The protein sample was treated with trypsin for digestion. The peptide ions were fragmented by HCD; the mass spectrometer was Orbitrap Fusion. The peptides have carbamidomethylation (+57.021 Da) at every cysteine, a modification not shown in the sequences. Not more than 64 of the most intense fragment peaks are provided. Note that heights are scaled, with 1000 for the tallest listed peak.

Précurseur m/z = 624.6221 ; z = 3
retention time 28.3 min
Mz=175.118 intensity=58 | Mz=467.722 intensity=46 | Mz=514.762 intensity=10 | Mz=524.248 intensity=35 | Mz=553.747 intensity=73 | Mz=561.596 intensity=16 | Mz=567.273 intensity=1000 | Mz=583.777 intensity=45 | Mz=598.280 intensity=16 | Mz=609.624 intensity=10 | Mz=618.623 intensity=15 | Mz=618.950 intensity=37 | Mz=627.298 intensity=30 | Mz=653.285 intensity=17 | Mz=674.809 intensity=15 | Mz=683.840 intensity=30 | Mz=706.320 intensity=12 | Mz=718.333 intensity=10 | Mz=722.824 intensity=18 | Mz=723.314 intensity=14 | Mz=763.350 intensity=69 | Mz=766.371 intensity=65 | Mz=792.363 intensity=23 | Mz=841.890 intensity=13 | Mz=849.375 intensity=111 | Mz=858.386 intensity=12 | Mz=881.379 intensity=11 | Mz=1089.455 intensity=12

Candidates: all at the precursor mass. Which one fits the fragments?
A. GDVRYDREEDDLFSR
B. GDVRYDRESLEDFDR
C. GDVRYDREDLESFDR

Answer: C
Matches (b and y ions) = 5 for A, 6 for B and 11 for C.

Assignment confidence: confident
Interpreted peaks:
m/z 567.27: y13(3+)
m/z 849.38: b14(2+)
m/z 553.75: b9(2+)
m/z 766.37: y6
m/z 175.12: y1
m/z 583.78: y9(2+)
m/z 618.95: precursor-17(3+)
m/z 524.25: y4
m/z 792.36: y12-17(2+)
m/z 722.82: y11(2+)
m/z 653.29: y5
m/z 618.62: precursor-18(3+)
m/z 674.81: b11(2+)
m/z 841.89: y13-17(2+)
m/z 1089.46: b9-17
m/z 706.32: b6
m/z 718.33: b12(2+)